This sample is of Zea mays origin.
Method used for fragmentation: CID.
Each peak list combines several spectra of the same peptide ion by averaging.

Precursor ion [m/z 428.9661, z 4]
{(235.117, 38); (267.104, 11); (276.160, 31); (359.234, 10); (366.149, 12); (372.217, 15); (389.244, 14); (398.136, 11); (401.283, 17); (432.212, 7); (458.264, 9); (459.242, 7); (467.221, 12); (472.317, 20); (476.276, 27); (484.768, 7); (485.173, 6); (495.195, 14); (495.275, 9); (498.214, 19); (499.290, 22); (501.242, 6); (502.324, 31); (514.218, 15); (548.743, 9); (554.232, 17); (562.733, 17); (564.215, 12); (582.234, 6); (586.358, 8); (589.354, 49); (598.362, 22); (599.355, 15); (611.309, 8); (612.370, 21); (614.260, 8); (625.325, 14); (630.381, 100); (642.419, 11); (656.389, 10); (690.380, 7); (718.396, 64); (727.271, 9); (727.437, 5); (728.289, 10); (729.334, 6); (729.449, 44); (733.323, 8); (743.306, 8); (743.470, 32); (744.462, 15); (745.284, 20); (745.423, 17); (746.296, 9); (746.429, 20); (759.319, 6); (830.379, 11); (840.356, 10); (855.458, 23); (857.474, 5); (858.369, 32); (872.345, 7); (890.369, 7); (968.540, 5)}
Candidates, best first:
1) PHMESYLHEISITR	firm, 99%
Modifications: none; Chemical formula: C75H117N21O23S; Cleavages seen: 11 of 13; Order not shown by the fragments: P1-H2, T13-R14
Annotated peaks: 276.160: y2; 389.244: y3; 476.276: y4; 589.354: y5; 718.396: y6; 855.458: y7; 968.540: y8; 484.768: y8^2; 235.117: b2; 366.149: b3; 495.195: b4; 582.234: b5; 745.284: b6; 858.369: b7; 498.214: b8^2; 562.733: b9^2; 372.217: y3-NH3; 458.264: y4-H2O; 459.242: y4-NH3; 564.215: b5-H2O; 727.271: b6-H2O; 840.356: b7-H2O; 554.232: a5; 830.379: a7; 267.104: internal HE; 398.136: internal HME; 467.221: internal HEIS; 485.173: internal HMES; 501.242: internal SYLH; 746.296: b6 isotope